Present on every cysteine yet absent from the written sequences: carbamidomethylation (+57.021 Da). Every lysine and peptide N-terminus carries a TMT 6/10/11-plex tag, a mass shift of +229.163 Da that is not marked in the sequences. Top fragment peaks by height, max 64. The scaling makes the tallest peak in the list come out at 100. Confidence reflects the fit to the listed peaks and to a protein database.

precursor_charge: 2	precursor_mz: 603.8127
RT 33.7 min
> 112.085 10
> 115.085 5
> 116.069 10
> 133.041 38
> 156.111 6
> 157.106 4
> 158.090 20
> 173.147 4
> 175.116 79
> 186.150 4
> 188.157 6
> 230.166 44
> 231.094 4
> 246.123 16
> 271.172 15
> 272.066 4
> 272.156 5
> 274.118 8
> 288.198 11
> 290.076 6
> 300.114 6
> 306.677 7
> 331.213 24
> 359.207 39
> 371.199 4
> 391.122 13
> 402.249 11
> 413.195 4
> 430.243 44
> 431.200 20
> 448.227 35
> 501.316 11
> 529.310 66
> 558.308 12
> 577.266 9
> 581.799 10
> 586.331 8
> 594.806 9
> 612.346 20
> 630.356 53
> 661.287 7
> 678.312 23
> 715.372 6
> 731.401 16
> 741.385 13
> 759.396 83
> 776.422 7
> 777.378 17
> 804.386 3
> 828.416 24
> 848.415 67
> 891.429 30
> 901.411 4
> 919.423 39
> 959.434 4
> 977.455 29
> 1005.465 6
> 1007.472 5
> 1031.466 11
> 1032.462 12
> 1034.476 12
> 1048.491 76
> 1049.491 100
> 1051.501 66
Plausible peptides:
* EAVTECLR | high
Modifications: only the fixed ones
Elemental formula: C47[13C]4H88N13[15N]O17S
Calculated monoisotopic mass: 1205.6277 Da
Precursor error: -14.0 ppm
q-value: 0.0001
Organism: Mus musculus
Stretches of unproven order: none
Peak annotations:
immonium R-NH3	112.085
immonium C(cam)	133.041
y(1)-H2O	157.106
y(1)-NH3	158.090
y(1)	175.116
intact tag	230.166
internal TE	231.094
internal CL-CO	246.123
y(2)-NH3	271.172
internal EC-H2O	272.066
internal AVT	272.156
internal CL	274.118
y(2)	288.198
internal EC	290.076
a(1)	331.213
b(1)	359.207
internal TEC	391.122
a(2)	402.249
b(2)	430.243
y(3)-NH3	431.200
y(3)	448.227
a(3)	501.316
b(3)	529.310
y(4)	577.266
precursor-H2O(2+)	594.806
b(4)-H2O	612.346
b(4)	630.356
y(5)-NH3	661.287
y(5)	678.312
a(5)	731.401
b(5)-H2O	741.385
b(5)	759.396
y(6)	777.378
y(7)	848.415
a(6)	891.429
b(6)-H2O	901.411
b(6)	919.423

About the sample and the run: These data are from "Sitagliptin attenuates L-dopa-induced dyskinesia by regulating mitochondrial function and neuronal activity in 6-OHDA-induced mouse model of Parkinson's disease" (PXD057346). Biological source: Mus musculus. Striatal proteins digested on S-Trap with trypsin/LysC, TMT 11-plex labelled, pooled, high-pH reversed-phase fractionated into 24 fractions; nanoLC on C18 with Orbitrap Exploris 240 plus FAIMS Pro (CV -45/-60), HCD MS/MS. The sample: run type: fraction series; material: striatum; mixed conditions: vehicle + L-dopa and sitagliptin + L-dopa; fraction: fraction 01. Digestion enzyme: trypsin. Instrument: Orbitrap Exploris 240 (fragmentation by HCD).